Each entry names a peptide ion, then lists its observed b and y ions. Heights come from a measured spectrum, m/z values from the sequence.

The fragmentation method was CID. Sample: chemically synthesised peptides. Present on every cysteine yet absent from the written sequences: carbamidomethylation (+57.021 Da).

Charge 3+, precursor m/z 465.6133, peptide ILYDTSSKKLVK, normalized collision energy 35
147.113;1 y1
180.136;1 y3 2+
227.175;33 b2
244.184;1 y4 2+
246.181;1 y2
308.231;1 y5 2+
351.747;1 y6 2+
359.265;1 y3
390.239;2 b3
445.787;15 y8 2+
454.740;1 b8 2+
487.360;1 y4
505.266;3 b4
518.787;1 b9 2+
575.329;1 b10 2+
584.832;73 y10 2+
606.313;1 b5
615.455;1 y5
624.864;2 b11 2+
641.374;100 y11 2+
693.345;1 b6
702.487;1 y6
780.377;1 b7
789.519;1 y7
890.567;1 y8
908.472;1 b8
1005.594;1 y9
1036.567;1 b9
1149.651;1 b10

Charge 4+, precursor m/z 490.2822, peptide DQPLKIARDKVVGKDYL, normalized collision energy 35
244.093;4 b2
295.165;1 y2
298.158;1 y5 2+
307.852;1 y8 3+
308.187;1 b8 3+
341.146;1 b3
346.194;1 y9 3+
347.692;1 y6 2+
348.208;1 b6 2+
383.727;1 b7 2+
389.228;1 b10 3+
397.226;1 y7 2+
398.228;1 y10 3+
410.192;1 y3
422.251;1 b11 3+
454.230;1 b4
455.273;1 b12 3+
459.601;1 y12 3+
461.274;1 y8 2+
461.777;8 b8 2+
474.281;2 b13 3+
502.300;2 y13 3+
516.979;1 b14 3+
519.291;1 b9 2+
538.287;1 y4
539.994;1 y14 3+
555.321;1 b15 3+
572.345;100 y15 3+
582.325;1 b5
583.338;4 b10 2+
595.309;4 y5
609.676;5 b16 3+
615.031;1 y16 3+
632.356;2 y11 2+
632.872;2 b11 2+
682.406;1 b12 2+
688.898;2 y12 2+
694.377;3 y6
695.409;1 b6
710.917;1 b13 2+
752.946;3 y13 2+
766.446;1 b7
774.965;1 b14 2+
793.445;1 y7
809.488;1 y14 2+
832.478;1 b15 2+
858.014;1 y15 2+
921.540;1 y8
922.547;1 b8
1036.567;1 y9
1037.574;1 b9

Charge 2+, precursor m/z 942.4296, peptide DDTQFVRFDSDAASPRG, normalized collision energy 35
329.193;1 y3
332.109;1 b3
416.225;1 y4
460.167;1 b4
487.262;1 y5
505.241;1 b8 2+
558.299;40 y6
589.781;1 y11 2+
606.270;1 b10 2+
607.236;1 b5
639.315;1 y12 2+
673.326;1 y7
699.302;1 b12 2+
706.304;1 b6
712.849;1 y13 2+
734.821;1 b13 2+
760.358;24 y8
776.879;2 y14 2+
778.337;1 b14 2+
827.403;100 y15 2+
862.405;3 b7
875.385;4 y9
884.916;38 y16 2+
904.914;6 b16 2+
1009.474;3 b8
1022.454;5 y10
1124.501;24 b9
1178.555;1 y11
1211.533;4 b10
1277.623;1 y12
1326.560;33 b11
1397.597;1 b12
1424.692;1 y13
1468.634;3 b13
1555.666;3 b14
1652.719;1 b15